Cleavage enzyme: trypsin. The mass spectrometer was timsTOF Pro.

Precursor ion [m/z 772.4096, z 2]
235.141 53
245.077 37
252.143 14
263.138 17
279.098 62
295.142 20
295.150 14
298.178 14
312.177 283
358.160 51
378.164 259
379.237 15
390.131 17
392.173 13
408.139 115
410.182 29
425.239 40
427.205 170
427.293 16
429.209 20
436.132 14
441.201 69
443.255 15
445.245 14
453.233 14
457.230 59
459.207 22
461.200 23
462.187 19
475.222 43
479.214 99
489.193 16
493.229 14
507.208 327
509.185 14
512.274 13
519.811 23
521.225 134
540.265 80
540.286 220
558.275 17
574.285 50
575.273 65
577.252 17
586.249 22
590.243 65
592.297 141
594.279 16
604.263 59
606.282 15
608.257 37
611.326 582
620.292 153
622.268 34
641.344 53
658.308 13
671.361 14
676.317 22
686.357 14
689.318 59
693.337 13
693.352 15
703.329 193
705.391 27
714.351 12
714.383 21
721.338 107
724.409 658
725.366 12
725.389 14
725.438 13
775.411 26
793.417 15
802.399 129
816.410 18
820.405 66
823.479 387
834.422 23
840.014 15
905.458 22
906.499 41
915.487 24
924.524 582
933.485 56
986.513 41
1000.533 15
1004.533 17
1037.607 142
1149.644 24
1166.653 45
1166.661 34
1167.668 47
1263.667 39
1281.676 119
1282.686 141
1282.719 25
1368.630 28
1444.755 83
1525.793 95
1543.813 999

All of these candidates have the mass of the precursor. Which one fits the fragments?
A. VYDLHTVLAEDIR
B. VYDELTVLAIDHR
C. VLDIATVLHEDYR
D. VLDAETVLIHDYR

Select B (VYDELTVLAIDHR). Series b and y, matched ions: 6 for A, 20 for B, 1 for C and 2 for D.

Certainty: 99%
Labelled peaks: y2+ 312.177, y3+ 427.205, y4+ 540.286, y5+ 611.326, y6+ 724.409, y7+ 823.479, y8+ 924.524, y9+ 1037.607, y10+ 1166.653, y11+ 1281.676, y11++ 641.344, y12+ 1444.755, b2+ 263.138, b3+ 378.164, b4+ 507.208, b5+ 620.292, b6+ 721.338, b7+ 820.405, b8+ 933.485, b9+ 1004.533, y2-NH3+ 295.150, y3-NH3+ 410.182, y11-H2O+ 1263.667, b4-H2O+ 489.193, b6-H2O+ 703.329, b7-H2O+ 802.399, b8-H2O+ 915.487, b9-H2O+ 986.513, a2+ 235.141, a4+ 479.214, a5+ 592.297, prec+ 1543.813, internal-DE 245.077, internal-YD 279.098, internal-DEL 358.160, internal-YDE-H2O 390.131, internal-YDE 408.139, internal-LTVL 427.293, internal-DELT 459.207, internal-YDEL 521.225, y11+ isotope 1282.686